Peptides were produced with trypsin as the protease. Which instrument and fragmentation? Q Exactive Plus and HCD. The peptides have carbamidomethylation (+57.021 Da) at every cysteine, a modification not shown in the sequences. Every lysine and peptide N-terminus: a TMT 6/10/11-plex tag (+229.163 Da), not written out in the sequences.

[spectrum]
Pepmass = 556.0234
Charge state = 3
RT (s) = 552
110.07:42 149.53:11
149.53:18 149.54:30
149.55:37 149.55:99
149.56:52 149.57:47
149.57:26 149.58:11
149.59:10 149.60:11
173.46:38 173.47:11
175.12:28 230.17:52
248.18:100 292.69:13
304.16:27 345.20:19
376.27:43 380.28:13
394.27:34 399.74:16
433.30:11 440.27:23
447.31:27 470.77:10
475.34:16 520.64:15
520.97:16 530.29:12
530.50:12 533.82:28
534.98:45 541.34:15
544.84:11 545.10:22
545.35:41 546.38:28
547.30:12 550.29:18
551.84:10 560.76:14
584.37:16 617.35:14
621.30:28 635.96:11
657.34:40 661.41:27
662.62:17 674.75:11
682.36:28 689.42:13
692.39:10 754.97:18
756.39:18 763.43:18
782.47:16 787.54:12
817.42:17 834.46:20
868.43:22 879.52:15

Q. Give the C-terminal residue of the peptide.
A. Lysine, K.

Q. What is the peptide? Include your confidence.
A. SKLPPTHAK 0.98

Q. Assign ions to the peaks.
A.
| m/z | ion |
|---|---|
| 376.27 | y1 +K |
| 447.31 | y2 +A |
| 584.37 | y3 +H |
| 292.69 | y3^2+ |
| 782.47 | y5 +PT |
| 879.52 | y6 +P |
| 440.27 | y6^2+ |
| 787.54 | b3 +SKL |
| 394.27 | b3^2+ |
| 110.07 | immonium H |
| 230.17 | whole tag |
Likely also present: DPTNPNHDAVK/3 at m/z 555.97, with y2 475.34, y3 546.38, b4 657.34, y4 661.41, b6 868.43